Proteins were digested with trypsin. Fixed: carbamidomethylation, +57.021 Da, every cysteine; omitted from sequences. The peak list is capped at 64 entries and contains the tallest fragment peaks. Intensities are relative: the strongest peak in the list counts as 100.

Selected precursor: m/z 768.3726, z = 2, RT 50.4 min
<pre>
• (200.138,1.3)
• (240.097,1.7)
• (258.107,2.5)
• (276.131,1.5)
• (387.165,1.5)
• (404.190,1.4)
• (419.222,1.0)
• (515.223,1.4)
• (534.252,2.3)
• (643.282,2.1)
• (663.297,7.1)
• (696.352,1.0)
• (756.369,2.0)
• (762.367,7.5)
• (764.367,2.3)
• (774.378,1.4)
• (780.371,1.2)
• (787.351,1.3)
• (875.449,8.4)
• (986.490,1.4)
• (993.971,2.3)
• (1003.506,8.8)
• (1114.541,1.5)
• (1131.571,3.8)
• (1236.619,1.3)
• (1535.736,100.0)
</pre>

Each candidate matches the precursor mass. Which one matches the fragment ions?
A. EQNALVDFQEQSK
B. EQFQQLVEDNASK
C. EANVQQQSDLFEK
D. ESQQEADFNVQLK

B - EQFQQLVEDNASK. Ion types: b and y; matched: 1 for A, 9 for B, 0 for C and 0 for D.

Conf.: 0.99
Fragment matches:
419.222 y4
534.252 y5
663.297 y6
762.367 y7
875.449 y8
1003.506 y9
1131.571 y10
258.107 b2
774.378 b6
986.490 y9-NH3
1114.541 y10-NH3
240.097 b2-H2O
387.165 b3-H2O
515.223 b4-H2O
643.282 b5-H2O
756.369 b6-H2O
1535.736 p
404.190 int. QFQ